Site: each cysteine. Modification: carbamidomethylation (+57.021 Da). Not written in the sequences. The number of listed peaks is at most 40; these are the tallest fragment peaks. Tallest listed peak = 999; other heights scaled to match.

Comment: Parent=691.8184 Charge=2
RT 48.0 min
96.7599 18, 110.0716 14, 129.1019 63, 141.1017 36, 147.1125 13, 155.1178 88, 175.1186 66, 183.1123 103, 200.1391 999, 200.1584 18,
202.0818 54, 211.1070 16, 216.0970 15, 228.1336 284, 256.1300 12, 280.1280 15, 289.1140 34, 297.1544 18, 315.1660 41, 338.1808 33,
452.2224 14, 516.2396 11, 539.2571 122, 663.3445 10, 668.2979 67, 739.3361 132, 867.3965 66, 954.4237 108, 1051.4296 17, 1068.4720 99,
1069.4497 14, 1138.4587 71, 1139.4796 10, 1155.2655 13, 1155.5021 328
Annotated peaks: 175.12 (y(1)), 200.14 (a(2)), 202.08 (internal-SN), 211.11 (b(2)-NH3), 216.10 (internal-SQ), 228.13 (b(2)), 289.11 (internal-SNS), 297.15 (b(3)-H2O), 315.17 (b(3)), 338.18 (y(2)), 452.22 (y(3)), 516.24 (b(5)), 539.26 (y(4)), 668.30 (y(5)), 739.34 (y(6)), 867.40 (y(7)), 954.42 (y(8)), 1051.43 (y(9)-NH3), 1068.47 (y(9)), 1155.50 (y(10))
Candidate: NISNSQAESNYR, probability 99%
Modified residues: none
Chemical formula: C55H87N19O23
Precursor mass error: +0.0 ppm
Matched intensity: 84%
Backbone bonds with an ion: 10 of 11
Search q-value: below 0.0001
Source protein: TOG domain-containing protein (TRIADDRAFT_51271, B3RI53)

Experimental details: In terms of species, the sample is from Trichoplax sp. H2. Sample details: material: whole animals. Peptides were produced with trypsin as the protease. MS instrument: Q Exactive | fragmentation: HCD.